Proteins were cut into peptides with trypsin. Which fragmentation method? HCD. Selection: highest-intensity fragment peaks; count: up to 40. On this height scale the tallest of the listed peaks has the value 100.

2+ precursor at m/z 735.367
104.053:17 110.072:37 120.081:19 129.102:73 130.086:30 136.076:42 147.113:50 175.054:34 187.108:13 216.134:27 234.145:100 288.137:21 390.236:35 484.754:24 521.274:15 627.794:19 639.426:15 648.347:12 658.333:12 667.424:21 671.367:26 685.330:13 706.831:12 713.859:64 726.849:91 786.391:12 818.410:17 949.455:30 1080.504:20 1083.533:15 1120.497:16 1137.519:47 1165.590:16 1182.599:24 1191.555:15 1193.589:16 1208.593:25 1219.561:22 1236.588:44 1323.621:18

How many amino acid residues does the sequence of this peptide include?
Peptide length = 12 residues.

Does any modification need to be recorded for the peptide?
Yes, the peptide carries carbamylation on the N-terminus.

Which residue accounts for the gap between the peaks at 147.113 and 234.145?
The interval measures 87.032 and matches serine (S), residue mass 87.032.

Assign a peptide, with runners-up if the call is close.
(+43.01)-MIVDRQYMGVSK
ID confidence: almost certain, 99%

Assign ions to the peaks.
104.05 (imm(M)) | 129.10 (y1-H2O) | 130.09 (y1-NH3) | 136.08 (imm(Y)) | 147.11 (y1) | 175.05 (b1) | 187.11 (internal VS) | 216.13 (y2-H2O) | 234.15 (y2) | 288.14 (b2) | 390.24 (y4) | 484.75 (y8++) | 521.27 (y5) | 648.35 (y11++) | 658.33 (b5) | 726.85 (p-NH3++) | 786.39 (b6) | 949.46 (b7) | 1080.50 (b8) | 1083.53 (y9) | 1120.50 (b9-NH3) | 1137.52 (b9) | 1182.60 (y10) | 1208.59 (a10) | 1219.56 (b10-NH3) | 1236.59 (b10) | 1323.62 (b11)